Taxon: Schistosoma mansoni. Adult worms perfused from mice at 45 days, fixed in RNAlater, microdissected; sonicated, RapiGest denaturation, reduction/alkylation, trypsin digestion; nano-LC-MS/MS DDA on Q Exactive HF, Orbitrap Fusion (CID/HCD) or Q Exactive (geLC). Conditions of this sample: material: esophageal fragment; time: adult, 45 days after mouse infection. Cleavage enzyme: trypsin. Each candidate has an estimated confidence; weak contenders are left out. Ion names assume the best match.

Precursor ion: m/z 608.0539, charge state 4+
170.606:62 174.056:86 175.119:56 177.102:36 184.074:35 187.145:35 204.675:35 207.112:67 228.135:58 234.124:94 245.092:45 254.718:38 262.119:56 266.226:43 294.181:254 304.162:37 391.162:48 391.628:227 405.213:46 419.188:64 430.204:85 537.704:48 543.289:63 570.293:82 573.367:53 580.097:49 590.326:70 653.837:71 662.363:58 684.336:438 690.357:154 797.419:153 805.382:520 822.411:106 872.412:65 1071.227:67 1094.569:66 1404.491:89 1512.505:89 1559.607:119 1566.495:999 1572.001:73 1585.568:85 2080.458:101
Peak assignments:
* 805.382 = b7
* 684.336 = y5
* 294.181 = y2
* 690.357 = b6
* 797.419 = y6
* 430.204 = b4
* 570.293 = y4
* 543.289 = b5
* 662.363 = a6
* 391.162 = int. NFE
* 405.213 = y3-H2O
First choice: SARDIFDKNFSFGFLNFEFK
Confidence: 90%
Other candidates: none found
Mods: none; From protein: Voltage-dependent anion-selective channel,putative (G4M1U8); Protein's organism: Schistosoma mansoni; Order not shown by the fragments: S1-D4, K8-F14, F17-E18, F19-K20